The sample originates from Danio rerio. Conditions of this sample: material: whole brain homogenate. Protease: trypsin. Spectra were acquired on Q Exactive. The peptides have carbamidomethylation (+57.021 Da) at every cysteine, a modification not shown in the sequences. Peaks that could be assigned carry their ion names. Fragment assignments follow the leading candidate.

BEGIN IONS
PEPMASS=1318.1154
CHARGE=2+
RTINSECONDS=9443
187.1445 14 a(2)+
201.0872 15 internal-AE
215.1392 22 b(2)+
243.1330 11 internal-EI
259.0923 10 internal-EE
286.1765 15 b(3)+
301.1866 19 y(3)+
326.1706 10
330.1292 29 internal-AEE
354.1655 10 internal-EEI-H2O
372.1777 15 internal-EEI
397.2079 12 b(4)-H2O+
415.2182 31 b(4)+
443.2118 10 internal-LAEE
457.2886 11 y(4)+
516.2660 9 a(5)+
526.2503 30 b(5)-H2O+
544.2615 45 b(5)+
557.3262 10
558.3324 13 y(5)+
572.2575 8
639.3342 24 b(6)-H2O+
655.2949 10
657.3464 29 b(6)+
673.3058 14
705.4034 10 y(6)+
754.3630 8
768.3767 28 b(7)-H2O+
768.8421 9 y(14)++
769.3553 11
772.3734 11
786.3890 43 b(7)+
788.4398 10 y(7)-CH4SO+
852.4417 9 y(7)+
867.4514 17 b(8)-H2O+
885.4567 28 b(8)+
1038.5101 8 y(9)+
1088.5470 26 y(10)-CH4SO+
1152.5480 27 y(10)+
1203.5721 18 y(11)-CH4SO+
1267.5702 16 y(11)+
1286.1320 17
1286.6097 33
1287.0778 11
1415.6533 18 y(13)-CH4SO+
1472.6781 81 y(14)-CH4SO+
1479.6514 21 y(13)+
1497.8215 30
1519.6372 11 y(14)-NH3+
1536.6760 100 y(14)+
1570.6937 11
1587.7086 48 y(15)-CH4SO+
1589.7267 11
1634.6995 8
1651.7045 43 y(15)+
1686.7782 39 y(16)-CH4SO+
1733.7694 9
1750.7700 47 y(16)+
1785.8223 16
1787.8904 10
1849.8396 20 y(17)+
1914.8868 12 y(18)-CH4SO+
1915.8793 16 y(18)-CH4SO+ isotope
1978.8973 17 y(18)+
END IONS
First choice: TLAEEIEVVDGPDDNGEM[Oxidation]FTRPGK (confidence 99%)
Elemental formula: C111H175N29O43S | Precursor error: +1.6 ppm | Matched intensity: 82% | Bonds covered: 18 of 23 | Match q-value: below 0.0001 | From protein: Cytochrome c1, heme protein, mitochondrial (cyc1, Q3B7R0) | Location: 129-152